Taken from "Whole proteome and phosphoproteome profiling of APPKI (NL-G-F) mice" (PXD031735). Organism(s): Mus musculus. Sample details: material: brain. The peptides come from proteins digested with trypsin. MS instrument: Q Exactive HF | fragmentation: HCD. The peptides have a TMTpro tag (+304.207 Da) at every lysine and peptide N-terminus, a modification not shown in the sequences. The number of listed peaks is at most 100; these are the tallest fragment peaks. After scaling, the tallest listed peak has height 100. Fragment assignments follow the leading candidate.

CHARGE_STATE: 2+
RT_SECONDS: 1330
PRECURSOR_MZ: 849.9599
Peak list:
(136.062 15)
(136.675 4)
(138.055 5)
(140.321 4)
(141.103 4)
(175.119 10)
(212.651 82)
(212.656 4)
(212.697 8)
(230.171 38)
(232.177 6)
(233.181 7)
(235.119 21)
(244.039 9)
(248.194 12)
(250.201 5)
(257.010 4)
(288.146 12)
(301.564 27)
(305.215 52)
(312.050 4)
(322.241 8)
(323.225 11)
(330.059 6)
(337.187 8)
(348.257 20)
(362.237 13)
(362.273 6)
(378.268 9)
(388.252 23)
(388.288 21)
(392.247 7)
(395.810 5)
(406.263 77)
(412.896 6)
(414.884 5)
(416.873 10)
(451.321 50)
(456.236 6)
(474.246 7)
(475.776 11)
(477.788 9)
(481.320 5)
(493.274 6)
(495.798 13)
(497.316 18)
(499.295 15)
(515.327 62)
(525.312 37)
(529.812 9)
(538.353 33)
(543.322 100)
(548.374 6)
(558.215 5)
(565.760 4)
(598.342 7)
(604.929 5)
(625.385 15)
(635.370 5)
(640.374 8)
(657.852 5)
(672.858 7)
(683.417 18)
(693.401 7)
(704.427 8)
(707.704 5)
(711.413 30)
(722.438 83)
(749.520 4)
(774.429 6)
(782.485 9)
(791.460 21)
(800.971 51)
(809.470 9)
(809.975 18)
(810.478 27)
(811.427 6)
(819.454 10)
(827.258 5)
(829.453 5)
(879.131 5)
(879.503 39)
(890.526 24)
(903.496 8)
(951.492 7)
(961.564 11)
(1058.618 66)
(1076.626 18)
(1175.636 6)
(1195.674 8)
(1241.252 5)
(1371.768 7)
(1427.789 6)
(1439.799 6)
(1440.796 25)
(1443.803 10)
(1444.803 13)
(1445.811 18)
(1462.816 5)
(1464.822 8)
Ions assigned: 451.321 y1, 538.353 y2, 625.385 y3, 722.438 y4, 406.263 b1, 543.322 b2, 640.374 b3, 711.413 b4, 810.478 b5, 704.427 y4-H2O, 791.460 y5-H3PO4, 890.526 y6-H3PO4, 961.564 y7-H3PO4, 1058.618 y8-H3PO4, 529.812 y8-H3PO4^2, 1195.674 y9-H3PO4, 598.342 y9-H3PO4^2, 525.312 b2-H2O, 693.401 b4-H2O, 879.503 b6-H3PO4, 378.268 a1, 515.327 a2, 683.417 a4, 782.485 a5, 800.971 prec-H3PO4^2, 235.119 internal-HP, 305.215 cleaved tag
Match: THPAVS(ph)PSSK 99%
PTMs: phosphorylation on S6
Monoisotopic mass: 1697.8999 Da
Precursor error: +3.2 ppm
Protein match: Ankyrin-2 (Ank2, Q8C8R3)